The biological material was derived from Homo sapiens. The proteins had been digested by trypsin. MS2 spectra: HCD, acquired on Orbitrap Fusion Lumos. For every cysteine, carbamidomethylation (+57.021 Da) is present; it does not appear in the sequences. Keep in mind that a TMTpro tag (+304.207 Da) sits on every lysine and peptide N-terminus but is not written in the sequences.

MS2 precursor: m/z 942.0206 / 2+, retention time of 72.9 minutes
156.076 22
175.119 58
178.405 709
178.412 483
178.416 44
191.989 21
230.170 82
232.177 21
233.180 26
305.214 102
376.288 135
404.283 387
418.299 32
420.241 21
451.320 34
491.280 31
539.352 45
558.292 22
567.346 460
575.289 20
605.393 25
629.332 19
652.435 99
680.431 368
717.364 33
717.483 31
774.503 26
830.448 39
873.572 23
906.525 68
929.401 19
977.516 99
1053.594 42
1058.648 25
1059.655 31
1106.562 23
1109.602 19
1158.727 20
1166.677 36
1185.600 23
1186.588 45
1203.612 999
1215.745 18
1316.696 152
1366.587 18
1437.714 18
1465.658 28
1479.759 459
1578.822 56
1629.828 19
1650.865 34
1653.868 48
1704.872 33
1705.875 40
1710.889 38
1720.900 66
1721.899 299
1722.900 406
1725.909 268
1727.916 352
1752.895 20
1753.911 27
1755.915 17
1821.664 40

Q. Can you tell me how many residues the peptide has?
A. The peptide is 14 residues long.

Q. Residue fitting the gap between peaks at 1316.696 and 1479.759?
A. The two peaks differ by 163.063; this matches tyrosine (Y), residue mass 163.063.

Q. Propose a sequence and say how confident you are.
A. VYIPEFIAANQSAR (99%)

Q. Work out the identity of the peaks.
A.
* 175.12 = y1
* 575.29 = y5
* 717.36 = y7
* 830.45 = y8
* 977.52 = y9
* 1106.56 = y10
* 1203.61 = y11
* 1316.70 = y12
* 1479.76 = y13
* 404.28 = b1
* 567.35 = b2
* 680.43 = b3
* 906.53 = b5
* 1053.59 = b6
* 1166.68 = b7
* 1185.60 = y11-H2O
* 1186.59 = y11-NH3
* 376.29 = a1
* 539.35 = a2
* 652.44 = a3
* 558.29 = int. PEFIA
* 629.33 = int. PEFIAA
* 305.21 = tag ion

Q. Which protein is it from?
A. Inositol-3-phosphate synthase 1 (ISYNA1, Q9NPH2), residues 178 to 191.

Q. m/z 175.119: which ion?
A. m/z 175.119 corresponds to y1, i.e. the last residue (R), charge 1+.